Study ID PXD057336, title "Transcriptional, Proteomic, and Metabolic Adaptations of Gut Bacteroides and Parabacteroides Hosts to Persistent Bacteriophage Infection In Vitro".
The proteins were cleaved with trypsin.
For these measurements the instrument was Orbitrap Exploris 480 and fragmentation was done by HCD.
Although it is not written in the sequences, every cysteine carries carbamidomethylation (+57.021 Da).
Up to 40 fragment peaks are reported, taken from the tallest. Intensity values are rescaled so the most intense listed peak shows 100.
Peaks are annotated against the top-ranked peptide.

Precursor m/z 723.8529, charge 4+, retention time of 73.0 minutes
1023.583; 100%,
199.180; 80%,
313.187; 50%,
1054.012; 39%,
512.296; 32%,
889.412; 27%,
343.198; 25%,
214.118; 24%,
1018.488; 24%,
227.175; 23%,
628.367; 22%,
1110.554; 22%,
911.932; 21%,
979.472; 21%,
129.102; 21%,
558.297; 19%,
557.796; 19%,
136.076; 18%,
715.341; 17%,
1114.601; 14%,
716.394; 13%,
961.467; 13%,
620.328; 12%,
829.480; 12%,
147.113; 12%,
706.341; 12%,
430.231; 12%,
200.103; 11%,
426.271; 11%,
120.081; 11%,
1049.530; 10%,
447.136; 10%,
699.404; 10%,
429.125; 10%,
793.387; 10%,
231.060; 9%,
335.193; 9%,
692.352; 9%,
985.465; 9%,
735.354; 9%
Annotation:
147.113  y_1 +K
335.193  y_3 +TS
620.328  y_6 +GID
735.354  y_7 +N[Deamidated]
911.932  y_16^2
961.467  y_17^2 +V
1018.488  y_18^2 +N
1054.012  y_19^2 +A
1110.554  y_20^2 +L
889.412  y_24^3
227.175  b_2 +II
129.102  y_1-18
199.180  a_2
447.136  int DDSE
Suggested sequence: IIDDSELANVDELTKDEKEN[Deamidated]GIDTSK
Posterior probability: 90%
Other candidates: -
Modifications: deamidation on N20; Formula: C120H198N30O52; Calculated mass: 2891.3771 Da; Error: +1.9 ppm; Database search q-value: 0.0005; Protein match: site-specific DNA-methyltransferase (adenine-specific) (DW075_01165, A0A415G1J1); Protein's organism: Bacteroides xylanisolvens